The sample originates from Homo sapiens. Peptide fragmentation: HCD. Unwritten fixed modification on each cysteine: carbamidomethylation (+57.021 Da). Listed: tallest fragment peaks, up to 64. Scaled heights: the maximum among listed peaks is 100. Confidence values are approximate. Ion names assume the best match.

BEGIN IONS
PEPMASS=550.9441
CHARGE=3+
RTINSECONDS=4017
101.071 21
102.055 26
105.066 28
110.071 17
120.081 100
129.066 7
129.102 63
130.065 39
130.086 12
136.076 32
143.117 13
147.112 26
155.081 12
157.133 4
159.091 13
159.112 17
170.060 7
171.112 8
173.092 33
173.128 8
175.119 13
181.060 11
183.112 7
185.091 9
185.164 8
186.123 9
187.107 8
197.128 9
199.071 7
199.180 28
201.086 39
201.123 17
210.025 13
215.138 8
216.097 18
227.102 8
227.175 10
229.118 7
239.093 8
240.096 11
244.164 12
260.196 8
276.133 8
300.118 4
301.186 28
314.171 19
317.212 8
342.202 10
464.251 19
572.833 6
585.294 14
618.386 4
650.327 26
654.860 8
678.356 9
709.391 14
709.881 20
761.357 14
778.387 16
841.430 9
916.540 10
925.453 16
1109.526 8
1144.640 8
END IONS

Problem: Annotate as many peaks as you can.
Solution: 147.112 [y1] | 244.164 [y2] | 301.186 [y3] | 464.251 [y4] | 650.327 [y5] | 778.387 [y6] | 925.453 [y7] | 201.086 [b2] | 314.171 [b3] | 129.102 [y1-18] | 130.086 [y1-17] | 761.357 [y6-17] | 173.092 [a2] | 155.081 [internal GP] | 185.091 [internal PS] | 199.180 [internal LI-28] | 201.123 [internal ID-28] | 227.175 [internal LI] | 229.118 [internal ID] | 276.133 [internal FQ] | 300.118 [internal DPS] | 342.202 [internal LID] | 101.071 [imm Q] | 102.055 [imm E] | 120.081 [imm F] | 136.076 [imm Y] | 159.091 [imm W]

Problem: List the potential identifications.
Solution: AELIDPSFQWYGPK
Confidence: 0.99
Alternative assignments: none in contention